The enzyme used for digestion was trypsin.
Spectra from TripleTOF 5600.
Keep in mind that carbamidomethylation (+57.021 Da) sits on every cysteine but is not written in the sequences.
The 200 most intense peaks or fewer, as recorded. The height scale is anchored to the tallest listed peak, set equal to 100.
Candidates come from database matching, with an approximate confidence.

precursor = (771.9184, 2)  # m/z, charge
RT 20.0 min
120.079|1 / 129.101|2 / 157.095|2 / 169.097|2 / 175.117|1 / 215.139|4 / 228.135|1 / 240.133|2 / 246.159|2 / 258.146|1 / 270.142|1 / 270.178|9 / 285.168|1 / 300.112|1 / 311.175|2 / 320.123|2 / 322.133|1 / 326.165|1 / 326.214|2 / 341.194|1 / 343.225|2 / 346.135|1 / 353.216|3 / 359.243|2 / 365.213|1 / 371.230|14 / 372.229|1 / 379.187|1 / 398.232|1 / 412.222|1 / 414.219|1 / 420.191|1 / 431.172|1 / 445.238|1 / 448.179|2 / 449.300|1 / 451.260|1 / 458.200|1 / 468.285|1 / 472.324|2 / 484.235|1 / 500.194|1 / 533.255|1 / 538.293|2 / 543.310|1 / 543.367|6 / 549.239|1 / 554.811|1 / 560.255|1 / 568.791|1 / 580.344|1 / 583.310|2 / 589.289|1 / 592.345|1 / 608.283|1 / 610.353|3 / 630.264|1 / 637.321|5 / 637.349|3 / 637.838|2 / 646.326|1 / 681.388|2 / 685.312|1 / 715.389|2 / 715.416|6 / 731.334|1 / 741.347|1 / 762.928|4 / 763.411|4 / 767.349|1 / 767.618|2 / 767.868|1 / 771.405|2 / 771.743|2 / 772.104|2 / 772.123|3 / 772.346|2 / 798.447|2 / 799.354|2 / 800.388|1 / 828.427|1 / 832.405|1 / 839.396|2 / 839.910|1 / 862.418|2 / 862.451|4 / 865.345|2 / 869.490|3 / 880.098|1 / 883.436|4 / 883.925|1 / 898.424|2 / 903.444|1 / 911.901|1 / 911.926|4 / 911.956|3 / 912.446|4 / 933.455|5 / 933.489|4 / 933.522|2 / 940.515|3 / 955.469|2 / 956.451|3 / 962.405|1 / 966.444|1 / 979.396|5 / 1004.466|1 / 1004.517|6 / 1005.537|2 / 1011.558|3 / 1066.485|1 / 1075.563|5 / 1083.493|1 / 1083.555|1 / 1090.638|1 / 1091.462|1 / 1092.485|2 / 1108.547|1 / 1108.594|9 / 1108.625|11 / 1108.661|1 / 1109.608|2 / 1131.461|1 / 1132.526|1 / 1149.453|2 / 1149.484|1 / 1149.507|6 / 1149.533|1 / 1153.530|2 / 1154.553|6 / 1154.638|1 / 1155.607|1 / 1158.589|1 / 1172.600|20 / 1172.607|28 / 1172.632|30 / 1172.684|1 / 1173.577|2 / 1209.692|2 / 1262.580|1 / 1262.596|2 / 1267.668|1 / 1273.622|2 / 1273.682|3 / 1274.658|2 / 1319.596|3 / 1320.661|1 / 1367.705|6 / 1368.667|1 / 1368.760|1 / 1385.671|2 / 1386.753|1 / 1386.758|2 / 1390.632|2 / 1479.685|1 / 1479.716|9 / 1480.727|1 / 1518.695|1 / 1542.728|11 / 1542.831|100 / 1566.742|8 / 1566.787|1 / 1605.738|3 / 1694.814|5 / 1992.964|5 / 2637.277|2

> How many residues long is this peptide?
16 residues.

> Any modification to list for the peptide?
Yep: oxidation on M9.

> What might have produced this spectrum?
GVLTPAAAM[Oxidation]GDALLAR
ID confidence: near certain

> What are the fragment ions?
- a2+, 129.10
- b2+, 157.10
- y1+, 175.12
- y2+, 246.16
- b3+, 270.18
- internal-PAAA, 311.18
- b4-H2O+, 353.22
- y3+, 359.24
- b4+, 371.23
- b5+, 468.29
- y4+, 472.32
- y11++, 538.29
- y5+, 543.37
- b7-H2O+, 592.35
- b7+, 610.35
- y13++, 637.32
- b8+, 681.39
- y7+, 715.42
- parent-H2O++, 762.93
- parent-NH3++, 763.41
- y8-CH4SO+, 798.45
- b9+, 828.43
- y8+, 862.45
- y9-CH4SO+, 869.49
- y9+, 933.49
- y10+, 1004.52
- y11-CH4SO+, 1011.56
- y11+, 1075.56
- y12-NH3+, 1155.61
- y12+, 1172.61
- y13+, 1273.68
- y14-H2O+, 1368.76
- y14+, 1386.75
- parent+, 1542.83
Apparently also in the isolation window: GFDGATCGVNIGIGAQSPDIAQGVDTAHEAR [z=4] - b3+ 320.12, y9+ 955.47, b10+ 979.40, b11+ 1092.49, b12+ 1149.51, y11+ 1154.55, b13+ 1262.60, y14+ 1479.72, b17+ 1605.74, y16+ 1694.81, y26+ 2637.28